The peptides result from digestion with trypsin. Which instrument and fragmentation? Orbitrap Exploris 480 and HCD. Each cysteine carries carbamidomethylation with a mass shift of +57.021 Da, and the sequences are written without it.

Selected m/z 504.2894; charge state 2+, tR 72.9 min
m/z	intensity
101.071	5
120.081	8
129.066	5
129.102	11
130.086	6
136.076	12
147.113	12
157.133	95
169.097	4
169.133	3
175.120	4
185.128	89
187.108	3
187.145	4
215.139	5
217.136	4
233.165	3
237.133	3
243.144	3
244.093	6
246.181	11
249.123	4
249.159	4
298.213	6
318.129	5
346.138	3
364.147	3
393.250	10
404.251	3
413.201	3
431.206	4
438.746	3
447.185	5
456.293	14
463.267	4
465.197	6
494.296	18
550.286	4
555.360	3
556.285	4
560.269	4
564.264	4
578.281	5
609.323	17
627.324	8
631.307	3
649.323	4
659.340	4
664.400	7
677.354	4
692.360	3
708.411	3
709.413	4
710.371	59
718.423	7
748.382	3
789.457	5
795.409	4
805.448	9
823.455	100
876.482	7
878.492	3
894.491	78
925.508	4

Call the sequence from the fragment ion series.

Precursor m/z 504.2894 at 2+ works out to 1006.564 Da neutral mass.

y series | from C-terminus | start H2O + H+ (19.018):
y1 147.113: +128.095 = K
y2 246.181: +99.068 = V
y3 393.250: +147.069 = F
y4 494.296: +101.046 = T
y5 609.323: +115.027 = D
y6 710.371: +101.048 = T
y7 823.455: +113.084 = L/I
y8 894.491: +71.036 = A
Going from the last y ion to the whole peptide (MH+): 113.08 = L/I

b ions, from the N-terminus, starting at a proton (1.007):
b2 185.128: +184.121 = a gap that may be A + L/I (this step gives no order)
b3 298.213: +113.085 = L/I

The assignment is IALTDTFVK, and calculation gives its mass as 1006.570 Da. The steps do not tell L from I, so the letters chosen there are not shown by the ladders.

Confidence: 99%
Fragment assignments: y7 at 823.455; a2 at 157.133; b2 at 185.128; y8 at 894.491; y6 at 710.371; y4 at 494.296; y5 at 609.323; y1 at 147.113; y2 at 246.181; y1-H2O at 129.102; y3 at 393.250; y7-H2O at 805.448; immonium F at 120.081; y8-H2O at 876.482; int(TDTF) at 465.197; y1-NH3 at 130.086; b3 at 298.213; int(TDT) at 318.129; int(LT) at 215.139; int(LT-CO) at 187.145; int(TF) at 249.123; int(DTF-H2O) at 346.138; y6-H2O at 692.360; y8-H2O^2+ at 438.746; int(DTF) at 364.147